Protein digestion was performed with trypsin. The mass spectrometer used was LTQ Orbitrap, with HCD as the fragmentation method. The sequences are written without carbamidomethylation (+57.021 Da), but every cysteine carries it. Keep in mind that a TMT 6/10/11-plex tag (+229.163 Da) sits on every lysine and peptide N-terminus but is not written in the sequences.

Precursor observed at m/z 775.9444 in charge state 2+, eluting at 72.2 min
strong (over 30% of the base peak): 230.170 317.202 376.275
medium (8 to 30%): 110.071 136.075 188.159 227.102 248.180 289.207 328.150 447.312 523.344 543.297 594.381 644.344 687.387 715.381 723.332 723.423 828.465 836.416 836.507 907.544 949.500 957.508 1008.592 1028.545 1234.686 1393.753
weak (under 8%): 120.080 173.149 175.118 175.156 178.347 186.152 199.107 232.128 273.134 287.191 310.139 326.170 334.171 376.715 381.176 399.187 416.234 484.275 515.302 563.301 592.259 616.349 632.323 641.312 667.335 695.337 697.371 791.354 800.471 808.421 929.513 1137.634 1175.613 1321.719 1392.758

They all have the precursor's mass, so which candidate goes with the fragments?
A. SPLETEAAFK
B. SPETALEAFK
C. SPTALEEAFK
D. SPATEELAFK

Choice B, SPETALEAFK. b and y ions matched in the spectrum: 9 for A, 17 for B, 12 for C and 11 for D.

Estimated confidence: 99%
Assignments:
immonium F	120.080
internal-PE-CO	199.107
internal-PE	227.102
intact tag	230.170
a1	289.207
internal-PET-H2O	310.139
b1	317.202
internal-PET	328.150
y1	376.275
internal-PETA	399.187
a3	515.302
y2	523.344
b3	543.297
y3	594.381
a4	616.349
internal-PETALE	641.312
b4	644.344
a5	687.387
b5-H2O	697.371
b5	715.381
y4	723.423
a6	800.471
b6	828.465
y5	836.507
y6	907.544
a7	929.513
b7	957.508
y7	1008.592
b8	1028.545
y8	1137.634
b9	1175.613
y9	1234.686